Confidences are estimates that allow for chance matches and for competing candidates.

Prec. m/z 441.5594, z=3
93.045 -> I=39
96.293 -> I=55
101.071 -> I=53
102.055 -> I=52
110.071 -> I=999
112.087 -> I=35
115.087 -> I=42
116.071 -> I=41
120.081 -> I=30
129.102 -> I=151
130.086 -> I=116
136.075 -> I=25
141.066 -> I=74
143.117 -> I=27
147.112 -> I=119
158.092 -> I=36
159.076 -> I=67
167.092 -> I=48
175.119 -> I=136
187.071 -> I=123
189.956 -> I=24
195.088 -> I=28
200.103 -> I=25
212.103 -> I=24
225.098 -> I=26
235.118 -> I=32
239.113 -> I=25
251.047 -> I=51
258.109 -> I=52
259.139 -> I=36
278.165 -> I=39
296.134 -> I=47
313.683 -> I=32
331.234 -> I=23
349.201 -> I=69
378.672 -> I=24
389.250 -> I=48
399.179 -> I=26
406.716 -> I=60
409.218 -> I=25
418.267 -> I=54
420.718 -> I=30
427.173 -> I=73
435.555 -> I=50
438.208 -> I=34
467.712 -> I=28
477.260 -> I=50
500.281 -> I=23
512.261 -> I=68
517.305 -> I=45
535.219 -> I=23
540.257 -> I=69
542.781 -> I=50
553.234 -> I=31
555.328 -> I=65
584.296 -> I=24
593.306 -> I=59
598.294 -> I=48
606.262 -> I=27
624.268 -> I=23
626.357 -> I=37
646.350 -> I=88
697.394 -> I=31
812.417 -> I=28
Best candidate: HTMIH[+57.0215]EQITR (0.45) or HTM[+57.0215]IHEQITR (0.20) or [+57.0215]-HTMIHEQITR (0.05)
Neutral mass: 1321.656 Da
Peak assignments (top candidate): 101.071 = immonium Q; 102.055 = immonium E; 110.071 = immonium H; 112.087 = immonium R-NH3; 158.092 = y1-NH3; 175.119 = y1; 239.113 = b2; 258.109 = int(EQ); 259.139 = y2-NH3; 389.250 = y3; 420.718 = y6++; 435.555 = precursor-H2O+++; 467.712 = b7++; 477.260 = y7++; 500.281 = y4-NH3; 517.305 = y4; 540.257 = int(TMIH[+57.0215]); 542.781 = y8++; 584.296 = y9-H2O++; 593.306 = y9++; 646.350 = y5

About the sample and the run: Species of origin: Escherichia coli. Enzyme used for proteolysis: trypsin. MS instrument: Q Exactive | fragmentation: HCD.